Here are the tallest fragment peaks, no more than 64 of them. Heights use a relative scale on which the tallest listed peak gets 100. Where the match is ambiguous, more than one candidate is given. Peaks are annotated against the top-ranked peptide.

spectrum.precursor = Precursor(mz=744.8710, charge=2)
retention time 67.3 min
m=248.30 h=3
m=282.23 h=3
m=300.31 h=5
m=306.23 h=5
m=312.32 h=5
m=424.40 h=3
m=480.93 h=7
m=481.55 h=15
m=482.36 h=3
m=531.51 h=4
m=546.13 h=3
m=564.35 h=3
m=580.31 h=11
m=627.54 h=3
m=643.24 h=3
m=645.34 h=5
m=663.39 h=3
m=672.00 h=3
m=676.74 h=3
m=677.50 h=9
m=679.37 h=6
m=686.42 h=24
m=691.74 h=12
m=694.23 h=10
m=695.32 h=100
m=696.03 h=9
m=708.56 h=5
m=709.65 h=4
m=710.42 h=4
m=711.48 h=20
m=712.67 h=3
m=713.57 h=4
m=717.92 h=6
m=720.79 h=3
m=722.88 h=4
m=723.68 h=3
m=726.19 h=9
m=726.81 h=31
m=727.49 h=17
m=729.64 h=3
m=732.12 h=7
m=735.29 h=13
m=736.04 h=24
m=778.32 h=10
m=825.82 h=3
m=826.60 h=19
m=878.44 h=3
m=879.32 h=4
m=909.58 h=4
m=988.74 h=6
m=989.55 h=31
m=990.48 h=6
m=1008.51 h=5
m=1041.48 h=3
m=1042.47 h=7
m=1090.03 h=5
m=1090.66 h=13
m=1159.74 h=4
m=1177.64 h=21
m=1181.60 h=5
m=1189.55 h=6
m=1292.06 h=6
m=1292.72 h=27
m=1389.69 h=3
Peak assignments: [(695.32, "y13++"), (989.55, "y9"), (1292.72, "y12"), (686.42, "y13-H2O++"), (736.04, "precursor-H2O++"), (1177.64, "y11"), (711.48, "y7"), (826.60, "y8"), (481.55, "y5"), (1090.66, "y10"), (580.31, "y6"), (778.32, "b7"), (1008.51, "b9"), (312.32, "b3"), (645.34, "b6-H2O"), (909.58, "b8"), (1159.74, "y11-H2O"), (424.40, "y4"), (1389.69, "y13"), (663.39, "b6"), (712.67, "y7 13C")]
Putative peptide: VPDSTYDMVGGLTK[Label:13C(6)]
Confidence: firm
Mods: a heavy SILAC label on K14
Molecular formula: C58[13C]6H103N15O23S
Precursor error: +0.1 ppm
Explained intensity: 57%
Bonds covered: 10 of 13
Order taken from the database: G11-K14

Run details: Sample from Saccharomyces cerevisiae. The study looks for older proteins that are asymmetrically kept by budding yeast mother cells during division. Cells were synchronized in G1 with alpha-factor mating pheromone, then grown through one cycle while newly made proteins were labelled with a stable isotope amino acid. Mother and daughter cells were then separated and analysed in three datasets, each split into fractions. Conditions of this sample: material: mother cells; treatment: alpha-factor synchronization; time: one cell cycle after G1 release; fraction: fraction 2. Enzyme: trypsin. Tandem mass spectra were obtained on LTQ Orbitrap. MS2 resolution: low (0.5 m/z tolerance).